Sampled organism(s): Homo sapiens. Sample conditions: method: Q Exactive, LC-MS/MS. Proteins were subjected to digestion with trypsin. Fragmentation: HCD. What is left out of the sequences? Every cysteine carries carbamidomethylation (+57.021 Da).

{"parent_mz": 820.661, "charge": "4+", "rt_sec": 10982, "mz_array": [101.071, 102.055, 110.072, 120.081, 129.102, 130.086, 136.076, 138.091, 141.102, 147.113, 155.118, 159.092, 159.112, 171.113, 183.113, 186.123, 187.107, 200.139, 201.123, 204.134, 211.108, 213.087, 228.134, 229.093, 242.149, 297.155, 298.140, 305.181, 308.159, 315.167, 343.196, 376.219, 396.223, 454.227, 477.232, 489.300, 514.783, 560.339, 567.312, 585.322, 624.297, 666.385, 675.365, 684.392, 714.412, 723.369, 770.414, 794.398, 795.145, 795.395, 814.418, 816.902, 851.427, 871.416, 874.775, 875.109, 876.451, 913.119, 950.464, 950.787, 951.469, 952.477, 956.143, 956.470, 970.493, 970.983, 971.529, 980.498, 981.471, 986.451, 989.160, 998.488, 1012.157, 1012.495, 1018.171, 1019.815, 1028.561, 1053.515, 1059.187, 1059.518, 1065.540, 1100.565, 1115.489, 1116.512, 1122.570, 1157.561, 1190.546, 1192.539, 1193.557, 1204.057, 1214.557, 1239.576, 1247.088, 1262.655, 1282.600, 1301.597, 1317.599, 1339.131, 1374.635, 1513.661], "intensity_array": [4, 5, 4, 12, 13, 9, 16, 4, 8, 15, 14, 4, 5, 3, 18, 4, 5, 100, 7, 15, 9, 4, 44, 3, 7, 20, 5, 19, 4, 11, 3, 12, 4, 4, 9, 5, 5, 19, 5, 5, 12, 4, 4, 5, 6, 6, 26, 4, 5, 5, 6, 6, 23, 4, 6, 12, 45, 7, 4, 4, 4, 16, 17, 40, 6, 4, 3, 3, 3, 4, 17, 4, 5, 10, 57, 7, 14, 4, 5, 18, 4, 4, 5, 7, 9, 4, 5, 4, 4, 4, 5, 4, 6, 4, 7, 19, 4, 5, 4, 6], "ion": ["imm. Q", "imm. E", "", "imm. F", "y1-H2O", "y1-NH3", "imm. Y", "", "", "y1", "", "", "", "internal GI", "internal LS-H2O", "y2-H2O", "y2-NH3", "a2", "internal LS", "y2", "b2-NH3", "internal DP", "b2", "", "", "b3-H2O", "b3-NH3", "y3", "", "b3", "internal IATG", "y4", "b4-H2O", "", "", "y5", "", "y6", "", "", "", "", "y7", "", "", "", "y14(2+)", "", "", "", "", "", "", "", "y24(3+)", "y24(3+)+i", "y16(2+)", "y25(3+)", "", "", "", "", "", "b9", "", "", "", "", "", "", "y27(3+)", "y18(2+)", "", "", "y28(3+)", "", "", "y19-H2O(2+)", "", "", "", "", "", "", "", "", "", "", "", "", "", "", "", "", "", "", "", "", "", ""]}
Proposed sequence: NLSVEDAARLSQEDPDYGIRDLFN(+0.98)AIATGK (firm, 99%)
Modifications: deamidation on N24 | Formula: C141H223N39O51 | Intensity explained: 60% | From protein: Catalase (CAT, P04040) | Protein's organism: Homo sapiens